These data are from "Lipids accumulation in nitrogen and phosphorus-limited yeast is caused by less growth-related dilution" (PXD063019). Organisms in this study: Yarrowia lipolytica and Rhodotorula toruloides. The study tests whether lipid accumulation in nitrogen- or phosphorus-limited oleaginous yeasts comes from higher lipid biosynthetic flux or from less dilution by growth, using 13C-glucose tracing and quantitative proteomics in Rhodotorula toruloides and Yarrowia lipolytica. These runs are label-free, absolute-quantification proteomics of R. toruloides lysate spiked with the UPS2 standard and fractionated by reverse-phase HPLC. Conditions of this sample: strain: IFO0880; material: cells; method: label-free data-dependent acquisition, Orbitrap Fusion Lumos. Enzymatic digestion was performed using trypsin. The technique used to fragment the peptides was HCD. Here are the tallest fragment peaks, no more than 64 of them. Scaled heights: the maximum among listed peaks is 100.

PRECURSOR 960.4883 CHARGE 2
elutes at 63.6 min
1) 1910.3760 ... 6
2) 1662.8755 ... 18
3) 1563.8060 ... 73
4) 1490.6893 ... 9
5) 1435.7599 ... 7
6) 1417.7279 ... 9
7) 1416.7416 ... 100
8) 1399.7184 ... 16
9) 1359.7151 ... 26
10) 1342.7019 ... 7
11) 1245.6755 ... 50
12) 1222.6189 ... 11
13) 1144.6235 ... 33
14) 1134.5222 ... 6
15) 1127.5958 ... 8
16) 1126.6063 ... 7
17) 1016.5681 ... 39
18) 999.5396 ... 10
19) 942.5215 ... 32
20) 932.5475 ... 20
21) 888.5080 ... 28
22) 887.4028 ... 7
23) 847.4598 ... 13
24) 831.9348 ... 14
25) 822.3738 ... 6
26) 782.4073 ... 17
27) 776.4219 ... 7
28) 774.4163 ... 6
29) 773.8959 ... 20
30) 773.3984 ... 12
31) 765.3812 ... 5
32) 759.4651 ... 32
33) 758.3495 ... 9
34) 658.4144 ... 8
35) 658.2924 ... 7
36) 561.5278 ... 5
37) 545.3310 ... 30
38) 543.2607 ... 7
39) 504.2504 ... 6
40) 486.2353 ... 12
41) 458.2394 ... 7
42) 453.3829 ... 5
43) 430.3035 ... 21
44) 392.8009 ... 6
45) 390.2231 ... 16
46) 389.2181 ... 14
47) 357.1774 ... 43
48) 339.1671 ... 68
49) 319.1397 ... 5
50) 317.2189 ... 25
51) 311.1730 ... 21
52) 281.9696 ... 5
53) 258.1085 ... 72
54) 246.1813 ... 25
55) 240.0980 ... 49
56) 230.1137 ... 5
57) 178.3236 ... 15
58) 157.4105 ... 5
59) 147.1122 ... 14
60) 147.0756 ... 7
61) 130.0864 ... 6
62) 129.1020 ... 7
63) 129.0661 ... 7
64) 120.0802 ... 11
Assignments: 147.1122: y1 +K, 246.1813: y2 +V, 317.2189: y3 +A, 430.3035: y4 +L, 545.3310: y5 +D, 658.4144: y6 +I, 759.4651: y7 +T, 888.5080: y8 +Q(+0.98), 1016.5681: y9 +Q, 1144.6235: y10 +Q, 1245.6755: y11 +T, 1359.7151: y12 +N, 1416.7416: y13 +G, 1563.8060: y14 +F, 782.4073: y14^2, 1662.8755: y15 +V, 831.9348: y15^2, 258.1085: b2 +EQ, 357.1774: b3 +V, 504.2504: b4 +F, 1490.6893: b13, 129.1020: y1-H2O, 130.0864: y1-NH3, 999.5396: y9-NH3, 1126.6063: y10-H2O, 1127.5958: y10-NH3, 1342.7019: y12-NH3, 1399.7184: y13-NH3, 773.3984: y14-H2O^2, 773.8959: y14-NH3^2, 240.0980: b2-H2O, 339.1671: b3-H2O, 486.2353: b4-H2O, 543.2607: b5-H2O, 658.2924: b6-NH3, 758.3495: b7-H2O, 887.4028: b8-NH3, 230.1137: a2, 319.1397: int. FGN, 120.0802: immonium F
Candidate sequences:
1. EQVFGNTQQQ(+0.98)TIDLAVK (99%)
PTMs: deamidation on Q10; Matched intensity: 80%; Bond coverage: 15 of 16; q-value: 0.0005